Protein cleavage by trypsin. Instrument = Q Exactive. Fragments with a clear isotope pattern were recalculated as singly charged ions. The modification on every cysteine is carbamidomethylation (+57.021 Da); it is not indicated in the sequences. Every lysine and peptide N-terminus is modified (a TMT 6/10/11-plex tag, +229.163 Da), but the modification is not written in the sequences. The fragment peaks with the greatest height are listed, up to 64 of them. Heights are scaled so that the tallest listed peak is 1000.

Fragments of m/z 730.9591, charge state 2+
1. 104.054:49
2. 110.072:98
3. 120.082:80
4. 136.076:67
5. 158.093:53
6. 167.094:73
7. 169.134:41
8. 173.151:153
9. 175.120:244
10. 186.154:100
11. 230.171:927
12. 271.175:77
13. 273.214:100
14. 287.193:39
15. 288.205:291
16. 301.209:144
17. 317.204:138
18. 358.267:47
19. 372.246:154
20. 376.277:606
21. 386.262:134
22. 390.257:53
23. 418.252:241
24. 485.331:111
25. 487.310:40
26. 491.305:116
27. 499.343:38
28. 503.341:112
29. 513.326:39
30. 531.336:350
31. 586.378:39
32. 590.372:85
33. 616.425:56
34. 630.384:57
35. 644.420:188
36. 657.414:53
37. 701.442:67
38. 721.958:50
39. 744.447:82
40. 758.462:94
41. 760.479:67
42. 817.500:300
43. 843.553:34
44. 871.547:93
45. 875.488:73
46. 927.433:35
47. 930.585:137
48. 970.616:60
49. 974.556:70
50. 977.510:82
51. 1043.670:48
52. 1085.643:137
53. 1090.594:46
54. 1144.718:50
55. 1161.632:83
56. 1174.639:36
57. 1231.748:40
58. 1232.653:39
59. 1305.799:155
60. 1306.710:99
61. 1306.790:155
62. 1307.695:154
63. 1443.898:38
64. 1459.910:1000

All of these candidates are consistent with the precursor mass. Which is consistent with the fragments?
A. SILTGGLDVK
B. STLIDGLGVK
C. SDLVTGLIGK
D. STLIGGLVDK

Answer: D
How many b and y ions match? 11 for A, 10 for B, 4 for C and 17 for D.

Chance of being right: 0.99
Peak identities:
230.171: cleaved tag
317.204: b1
358.267: y1-H2O
376.277: y1
390.257: a2
418.252: b2
491.305: y2
503.341: a3
513.326: b3-H2O
531.336: b3
590.372: y3
616.425: a4
644.420: b4
701.442: b5
721.958: precursor-H2O(2+)
758.462: b6
760.479: y5
817.500: y6
843.553: a7
871.547: b7
930.585: y7
970.616: b8
1043.670: y8
1085.643: b9
1144.718: y9